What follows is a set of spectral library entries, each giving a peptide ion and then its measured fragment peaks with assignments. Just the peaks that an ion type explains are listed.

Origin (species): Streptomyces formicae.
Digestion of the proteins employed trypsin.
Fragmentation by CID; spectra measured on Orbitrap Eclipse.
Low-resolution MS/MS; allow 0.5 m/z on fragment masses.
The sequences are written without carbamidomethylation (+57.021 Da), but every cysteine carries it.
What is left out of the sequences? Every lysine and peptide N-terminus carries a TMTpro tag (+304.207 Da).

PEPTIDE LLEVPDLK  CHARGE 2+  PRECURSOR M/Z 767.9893
418.26=0.271 [b1]
451.27=0.216 [y1]
531.34=0.194 [b2]
564.42=0.781 [y2]
660.45=0.692 [b3]
731.48=0.096 [a4]
758.93=0.299 [precursor-H2O++]
776.47=1.000 [y4]
777.39=0.081 [y4 13C]
875.50=0.396 [y5]
971.54=0.591 [b6]
972.53=0.087 [b6 13C]
1004.56=0.249 [y6]
1084.62=0.184 [b7]
1117.68=0.379 [y7]
Confidence: confident

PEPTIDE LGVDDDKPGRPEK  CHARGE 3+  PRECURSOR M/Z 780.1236
494.34=0.077 [y6++]
677.43=0.107 [y3]
689.46=0.225 [b4]
710.42=1.000 [y7++]
767.95=0.312 [y8++]
804.38=0.227 [b5]
825.47=0.253 [y9++]
919.44=0.521 [b6]
920.25=0.108 [b6 13C]
944.88=0.066 [b12++]
960.94=0.158 [y12++]
Confidence: confident

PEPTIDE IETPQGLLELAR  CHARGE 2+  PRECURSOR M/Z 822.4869
359.19=0.099 [y3]
390.31=0.122 [a1]
418.30=0.401 [b1]
547.34=0.368 [b2]
648.36=0.388 [b3]
813.48=0.341 [precursor-H2O++]
930.47=0.119 [b6]
996.59=0.685 [y9]
997.54=0.104 [y9 13C]
1043.59=0.126 [b7]
1097.57=0.530 [y10]
1098.59=0.110 [y10 13C]
1156.70=0.111 [b8]
1208.66=0.096 [y11-H2O]
1226.70=1.000 [y11]
1227.69=0.162 [y11 13C]
1285.70=0.259 [b9]
1398.77=0.097 [b10]
1469.79=0.156 [b11]
Confidence: confident